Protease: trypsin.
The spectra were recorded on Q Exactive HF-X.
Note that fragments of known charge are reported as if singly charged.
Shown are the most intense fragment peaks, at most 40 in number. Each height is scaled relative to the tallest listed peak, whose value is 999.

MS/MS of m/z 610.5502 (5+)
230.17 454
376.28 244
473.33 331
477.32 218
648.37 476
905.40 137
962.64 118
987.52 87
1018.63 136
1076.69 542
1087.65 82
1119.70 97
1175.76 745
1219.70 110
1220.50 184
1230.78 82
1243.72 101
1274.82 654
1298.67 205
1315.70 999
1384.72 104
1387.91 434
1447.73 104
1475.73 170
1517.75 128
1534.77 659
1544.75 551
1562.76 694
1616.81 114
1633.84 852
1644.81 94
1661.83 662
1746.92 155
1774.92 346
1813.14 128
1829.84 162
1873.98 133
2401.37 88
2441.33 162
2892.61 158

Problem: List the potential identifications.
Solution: (+229.16)-RFDAERPVDC(+57.02)SVIVVNK(+229.16)QTK(+229.16) [firm, 99%]

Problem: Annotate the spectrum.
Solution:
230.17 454 cleaved tag
376.28 244 y1
473.33 331 none
477.32 218 y2
648.37 476 b3
905.40 137 none
962.64 118 y4
987.52 87 b6-NH3
1018.63 136 none
1076.69 542 y5
1087.65 82 none
1119.70 97 none
1175.76 745 y6
1219.70 110 none
1220.50 184 none
1230.78 82 none
1243.72 101 none
1274.82 654 y7
1298.67 205 b9-NH3
1315.70 999 b9
1384.72 104 none
1387.91 434 y8
1447.73 104 a10
1475.73 170 b10
1517.75 128 none
1534.77 659 a11
1544.75 551 b11-H2O
1562.76 694 b11
1616.81 114 none
1633.84 852 a12
1644.81 94 b12-NH3
1661.83 662 b12
1746.92 155 a13
1774.92 346 b13
1813.14 128 none
1829.84 162 none
1873.98 133 b14
2401.37 88 y17
2441.33 162 none
2892.61 158 none